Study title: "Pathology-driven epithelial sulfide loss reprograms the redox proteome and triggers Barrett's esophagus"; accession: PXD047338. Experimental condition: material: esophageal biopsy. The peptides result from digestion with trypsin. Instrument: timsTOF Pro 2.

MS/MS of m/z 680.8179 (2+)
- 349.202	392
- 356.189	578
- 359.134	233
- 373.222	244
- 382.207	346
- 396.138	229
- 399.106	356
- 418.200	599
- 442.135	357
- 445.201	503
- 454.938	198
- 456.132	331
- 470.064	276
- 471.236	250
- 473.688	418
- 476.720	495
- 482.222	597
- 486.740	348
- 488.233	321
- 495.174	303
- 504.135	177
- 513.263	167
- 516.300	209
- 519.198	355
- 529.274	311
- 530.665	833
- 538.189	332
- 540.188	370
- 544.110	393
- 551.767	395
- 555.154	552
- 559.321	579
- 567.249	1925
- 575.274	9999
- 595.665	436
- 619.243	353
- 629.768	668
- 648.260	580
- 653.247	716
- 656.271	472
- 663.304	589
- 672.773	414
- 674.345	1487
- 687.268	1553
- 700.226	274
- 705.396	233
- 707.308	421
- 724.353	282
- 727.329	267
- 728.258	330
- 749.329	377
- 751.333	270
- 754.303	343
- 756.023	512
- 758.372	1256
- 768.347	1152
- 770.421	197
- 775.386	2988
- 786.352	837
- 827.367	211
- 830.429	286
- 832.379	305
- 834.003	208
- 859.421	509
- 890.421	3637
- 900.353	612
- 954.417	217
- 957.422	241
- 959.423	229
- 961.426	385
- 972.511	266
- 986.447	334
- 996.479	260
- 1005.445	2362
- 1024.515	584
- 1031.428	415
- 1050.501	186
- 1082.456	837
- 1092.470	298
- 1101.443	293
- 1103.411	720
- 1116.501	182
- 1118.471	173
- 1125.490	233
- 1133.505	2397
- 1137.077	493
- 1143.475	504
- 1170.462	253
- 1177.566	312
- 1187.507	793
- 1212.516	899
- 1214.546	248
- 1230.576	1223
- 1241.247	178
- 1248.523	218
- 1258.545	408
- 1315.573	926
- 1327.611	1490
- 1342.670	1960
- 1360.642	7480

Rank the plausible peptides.
LNQDDTVPESSR
Match confidence: very high, 99%
Not ruled out: -

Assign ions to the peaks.
575.274: y5, 674.345: y6, 775.386: y7, 890.421: y8, 1005.445: y9, 1133.505: y10, 567.249: y10^2+, 356.189: b3, 786.352: b7, 758.372: y7-17, 1116.501: y10-17, 768.347: b7-18, 1082.456: b10-17

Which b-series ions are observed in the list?
b3 and b7.